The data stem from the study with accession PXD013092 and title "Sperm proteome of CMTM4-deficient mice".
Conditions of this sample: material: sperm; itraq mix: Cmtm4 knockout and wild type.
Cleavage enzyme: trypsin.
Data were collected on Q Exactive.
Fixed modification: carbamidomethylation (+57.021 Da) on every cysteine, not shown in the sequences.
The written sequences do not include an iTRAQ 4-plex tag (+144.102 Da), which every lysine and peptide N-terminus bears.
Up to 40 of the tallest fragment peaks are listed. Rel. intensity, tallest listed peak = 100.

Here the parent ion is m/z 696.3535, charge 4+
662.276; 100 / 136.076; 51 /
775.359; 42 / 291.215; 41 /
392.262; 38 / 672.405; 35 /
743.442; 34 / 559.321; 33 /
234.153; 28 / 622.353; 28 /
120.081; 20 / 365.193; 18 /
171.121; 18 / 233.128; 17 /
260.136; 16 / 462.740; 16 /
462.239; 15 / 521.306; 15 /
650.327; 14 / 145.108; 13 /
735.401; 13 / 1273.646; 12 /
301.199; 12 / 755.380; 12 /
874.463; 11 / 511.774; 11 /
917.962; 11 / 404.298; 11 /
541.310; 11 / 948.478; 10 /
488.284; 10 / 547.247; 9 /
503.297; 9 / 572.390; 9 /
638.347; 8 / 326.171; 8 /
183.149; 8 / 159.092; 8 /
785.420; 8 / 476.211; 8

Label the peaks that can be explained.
[(136.076, "imm Y"), (145.108, "intact tag"), (260.136, "b1+"), (291.215, "y1+"), (326.171, "internal DLP"), (392.262, "y2+"), (503.297, "y3-H2O+"), (521.306, "y3+"), (547.247, "b4+"), (622.353, "y4+"), (638.347, "internal YAMK"), (662.276, "b5+"), (735.401, "internal PYAMK"), (755.380, "b11++"), (775.359, "b6+"), (785.420, "y5+"), (874.463, "y12++"), (917.962, "b14++"), (948.478, "y6+"), (1273.646, "y9+")]

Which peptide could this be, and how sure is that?
N[+0.9840]GTEDLPYAMKPIDYYTETK
Posterior probability: 0.98

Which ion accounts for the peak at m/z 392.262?
m/z: 392.262 | Ion: y2+ | Description: the last 2 residues (TK), charge 1+

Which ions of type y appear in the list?
y1, y2, y3, y4, y5, y6, y9 and y12.

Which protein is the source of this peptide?
Sterol-4-alpha-carboxylate 3-dehydrogenase, decarboxylating (Nsdhl, Q9R1J0), residues 146 to 165.

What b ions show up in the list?
b1, b4, b5, b6, b11 and b14.